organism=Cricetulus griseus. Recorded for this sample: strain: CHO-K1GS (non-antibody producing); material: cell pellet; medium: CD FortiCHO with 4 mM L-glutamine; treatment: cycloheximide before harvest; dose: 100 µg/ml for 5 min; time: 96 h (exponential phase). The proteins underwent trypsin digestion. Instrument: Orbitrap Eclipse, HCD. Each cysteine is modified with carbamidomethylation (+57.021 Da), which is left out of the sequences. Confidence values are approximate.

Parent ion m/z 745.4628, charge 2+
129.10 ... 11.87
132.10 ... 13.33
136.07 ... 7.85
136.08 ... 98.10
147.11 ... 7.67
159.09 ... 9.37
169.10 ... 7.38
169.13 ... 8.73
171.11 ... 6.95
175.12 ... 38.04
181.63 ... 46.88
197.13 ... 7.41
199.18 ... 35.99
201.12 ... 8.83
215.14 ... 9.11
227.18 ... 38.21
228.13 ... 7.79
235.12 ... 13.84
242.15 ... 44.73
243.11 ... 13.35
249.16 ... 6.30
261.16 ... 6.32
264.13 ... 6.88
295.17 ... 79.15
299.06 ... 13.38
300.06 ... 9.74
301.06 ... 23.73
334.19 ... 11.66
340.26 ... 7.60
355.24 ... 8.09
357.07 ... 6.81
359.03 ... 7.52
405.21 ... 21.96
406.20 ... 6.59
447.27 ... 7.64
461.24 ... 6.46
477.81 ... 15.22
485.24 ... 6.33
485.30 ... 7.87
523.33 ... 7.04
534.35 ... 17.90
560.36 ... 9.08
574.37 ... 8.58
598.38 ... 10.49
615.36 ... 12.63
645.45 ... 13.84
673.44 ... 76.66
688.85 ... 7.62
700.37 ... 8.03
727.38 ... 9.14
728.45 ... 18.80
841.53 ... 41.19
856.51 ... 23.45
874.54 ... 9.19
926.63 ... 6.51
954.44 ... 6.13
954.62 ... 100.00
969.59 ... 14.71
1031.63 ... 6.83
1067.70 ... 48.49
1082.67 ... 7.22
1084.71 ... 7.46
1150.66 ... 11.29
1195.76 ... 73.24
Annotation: {"y1": 132.10, "y2": 295.17, "y10": 1150.66, "b2": 227.18, "b3": 340.26, "b5": 574.37, "b6": 673.44, "b8": 841.53, "b9": 954.62, "b9^2": 477.81, "b10": 1067.70, "b10^2": 534.35, "b11": 1195.76, "b11^2": 598.38, "y3-H2O": 405.21, "y3-NH3": 406.20, "a2": 199.18, "a6": 645.45, "a9": 926.63, "int PA": 169.10, "int VP-CO": 169.13, "int VP": 197.13, "int PH": 235.12, "int LQ": 242.15, "int PHV": 334.19, "int ILQ": 355.24, "int LPHV": 447.27, "int PAILQ": 523.33, "int PHVPAI": 615.36, "Imm-Y": 136.08}
Best hit: LILPHVPAILQYL [0.99]
Modified residues: none
Molecular formula: C74H120N16O16
Calculated monoisotopic mass: 1488.9068 Da
Mass error: +2.8 ppm
Share of listed intensity explained: 68%
Bonds covered: 9 of 12
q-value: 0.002
Cleavage: one end was not made by the enzyme